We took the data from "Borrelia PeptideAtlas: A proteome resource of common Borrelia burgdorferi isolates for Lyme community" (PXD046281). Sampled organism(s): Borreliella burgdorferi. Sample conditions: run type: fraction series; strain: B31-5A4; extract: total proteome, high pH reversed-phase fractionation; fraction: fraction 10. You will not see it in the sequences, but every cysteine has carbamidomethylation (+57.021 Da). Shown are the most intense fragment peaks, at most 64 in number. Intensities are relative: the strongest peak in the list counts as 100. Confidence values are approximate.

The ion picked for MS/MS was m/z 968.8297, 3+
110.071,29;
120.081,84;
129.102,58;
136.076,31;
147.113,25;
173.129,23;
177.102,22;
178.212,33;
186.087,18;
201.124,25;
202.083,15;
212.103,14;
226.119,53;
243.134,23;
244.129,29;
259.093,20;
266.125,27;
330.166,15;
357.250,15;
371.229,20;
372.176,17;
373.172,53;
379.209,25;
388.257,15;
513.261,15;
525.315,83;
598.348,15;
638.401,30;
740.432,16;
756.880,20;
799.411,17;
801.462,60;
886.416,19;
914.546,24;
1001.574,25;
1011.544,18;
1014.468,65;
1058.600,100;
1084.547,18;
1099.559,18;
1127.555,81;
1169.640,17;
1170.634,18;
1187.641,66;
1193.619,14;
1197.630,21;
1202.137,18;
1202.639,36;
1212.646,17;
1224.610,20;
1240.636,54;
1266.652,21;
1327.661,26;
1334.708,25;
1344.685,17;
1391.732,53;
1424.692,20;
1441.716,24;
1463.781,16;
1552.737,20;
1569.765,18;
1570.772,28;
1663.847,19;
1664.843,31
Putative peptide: [+42.0106]-SLEEPMRQ[+0.9840]IISNAGFEGSIYIHQIK with an M+1 precursor
Confidence: confident
Also possible: none found
Modified residues: acetylation on the N-terminus and deamidation on Q8; Chemical formula: C129H203N33O41S; Calculated monoisotopic mass: 2902.4535 Da; Matched intensity: 78%; Cleavages seen: 19 of 24; Observed mass: 2903.467 Da (M+1 peak); Order not shown by the fragments: S1-L2, P5-Q8, Q23-I24
What each peak is: 1058.60: y9 | 120.08: F immonium | 525.32: y4 | 1127.56: b9 | 1187.64: y10 | 1014.47: b8 | 801.46: y6 | 129.10: y1-H2O | 1240.64: b10 | 1391.73: y12 | 1202.64: y21^2 13C | 136.08: Y immonium | 1664.84: y15 13C | 638.40: y5 | 110.07: H immonium | 1570.77: b14 13C | 266.13: internal HQ | 1327.66: b11 | 201.12: internal IS | 379.21: internal IHQ | 1001.57: y8 | 1334.71: y11 | 147.11: y1 | 1441.72: b12 | 914.55: y7 | 243.13: b2 | 173.13: internal IS-CO | 1266.65: y22^2 | 1424.69: b12-NH3 | 259.09: internal EE | 371.23: y3-NH3 | 1552.74: b14-NH3 | 756.88: b13^2 | 1663.85: y15 | 1569.77: b14 | 1099.56: a9 | 1170.63: y10-NH3 | 186.09: internal NA | 1202.14: y21^2 | 372.18: b3 | 1169.64: y10-H2O | 1212.65: a10 | 388.26: y3 | 202.08: internal SN | 1193.62: y21-NH3^2